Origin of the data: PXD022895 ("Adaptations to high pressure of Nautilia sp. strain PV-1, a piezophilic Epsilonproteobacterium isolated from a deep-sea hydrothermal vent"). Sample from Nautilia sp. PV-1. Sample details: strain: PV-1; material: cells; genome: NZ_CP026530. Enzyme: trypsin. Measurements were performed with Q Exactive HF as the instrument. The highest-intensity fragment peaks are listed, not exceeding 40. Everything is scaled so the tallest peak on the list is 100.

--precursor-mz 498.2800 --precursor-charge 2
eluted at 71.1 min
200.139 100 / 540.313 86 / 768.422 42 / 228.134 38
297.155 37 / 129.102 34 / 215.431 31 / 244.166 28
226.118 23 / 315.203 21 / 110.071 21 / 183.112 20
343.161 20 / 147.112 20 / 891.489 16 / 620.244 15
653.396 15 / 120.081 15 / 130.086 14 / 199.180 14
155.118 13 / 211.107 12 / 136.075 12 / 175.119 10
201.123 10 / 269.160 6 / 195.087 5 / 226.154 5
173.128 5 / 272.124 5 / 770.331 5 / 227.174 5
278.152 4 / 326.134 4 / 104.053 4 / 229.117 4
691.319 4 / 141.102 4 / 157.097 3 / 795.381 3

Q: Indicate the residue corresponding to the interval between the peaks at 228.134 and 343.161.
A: Gap: 115.027 | Match: aspartate (D) | Residue mass: 115.027

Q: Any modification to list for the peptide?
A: None.

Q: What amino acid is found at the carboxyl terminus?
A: The residue is lysine (K).

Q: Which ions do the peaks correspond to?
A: {"a2": 200.139, "y5": 540.313, "y7": 768.422, "b2": 228.134, "internal PQA": 297.155, "y1-H2O": 129.102, "y2": 244.166, "internal PQ": 226.118, "y3": 315.203, "b3": 343.161, "y1": 147.112, "y6": 653.396, "y1-NH3": 130.086, "b2-NH3": 211.107, "internal LD-CO": 201.123, "y2-H2O": 226.154, "b3-NH3": 326.134, "internal LD": 229.117}

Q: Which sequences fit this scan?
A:
- NLDIPQAPK: 99%